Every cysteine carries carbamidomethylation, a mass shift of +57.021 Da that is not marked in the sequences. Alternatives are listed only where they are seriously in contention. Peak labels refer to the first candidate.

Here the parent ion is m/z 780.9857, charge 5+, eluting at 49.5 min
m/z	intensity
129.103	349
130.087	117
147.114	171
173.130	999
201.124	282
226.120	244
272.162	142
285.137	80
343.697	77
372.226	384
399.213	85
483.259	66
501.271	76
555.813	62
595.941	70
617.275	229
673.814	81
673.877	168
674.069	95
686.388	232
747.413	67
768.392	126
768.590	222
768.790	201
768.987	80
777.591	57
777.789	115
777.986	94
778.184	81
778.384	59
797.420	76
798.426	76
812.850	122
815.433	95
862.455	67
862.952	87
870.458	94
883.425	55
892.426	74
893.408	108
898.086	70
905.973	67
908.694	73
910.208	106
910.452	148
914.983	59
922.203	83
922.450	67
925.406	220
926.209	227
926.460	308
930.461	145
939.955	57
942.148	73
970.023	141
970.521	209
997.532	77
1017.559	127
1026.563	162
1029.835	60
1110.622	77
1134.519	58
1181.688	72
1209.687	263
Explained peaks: 147.114 y1 +K, 372.226 y3 +PQ, 501.271 y4 +E, 686.388 y6 +GK, 343.697 y6 2+, 815.433 y7 +E, 930.461 y8 +D, 1134.519 y10 +GM[Oxidation], 812.850 y14 2+, 925.406 y16 2+ +PQ, 617.275 y16 3+, 898.086 y23 3+, 201.124 b2 +SI, 272.162 b3 +A, 997.532 b9, 1110.622 b10 +L, 555.813 b10 2+, 1209.687 b11 +V, 673.877 b12 2+ +H, 747.413 b13 2+ +F, 862.455 b15 2+ +TE, 905.973 b16 2+ +S, 970.023 b17 2+ +K, 1026.563 b18 2+ +L, 942.148 b25 3+, 129.103 y1-H2O, 130.087 y1-NH3, 483.259 y4-H2O, 797.420 y7-H2O, 399.213 y7-H2O 2+, 893.408 y16-CH4SO 2+, 1017.559 b18-H2O 2+, 173.130 a2, 1181.688 a11, 777.591 parent-NH3 5+, 226.120 PQ internal, 285.137 HF internal, 777.789 parent-NH3 5+ M+1, 777.986 parent-NH3 5+ M+2, 778.184 parent-NH3 5+ M+3, 798.426 y7-H2O M+1, 862.952 b15 2+ M+1, 970.521 b17 2+ M+1
Candidates, best first:
1) SIAIMRPNNLVHFTESKLPQMETEGM[Oxidation]DEGKEPQK (fairly confident)
2) SIAIMRPNNLVHFTESKLPQM[Oxidation]ETEGMDEGKEPQK (doubtful)
PTMs: oxidation on M26 | Molecular formula: C166H270N46O56S3 | Calculated monoisotopic mass: 3899.8856 Da | Mass error: +1.7 ppm | Intensity explained: 74% | Neutral mass: 3899.892 Da

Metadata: The proteins had been digested by trypsin. The fragmentation method was HCD, and the measurements were made on Orbitrap Exploris 480.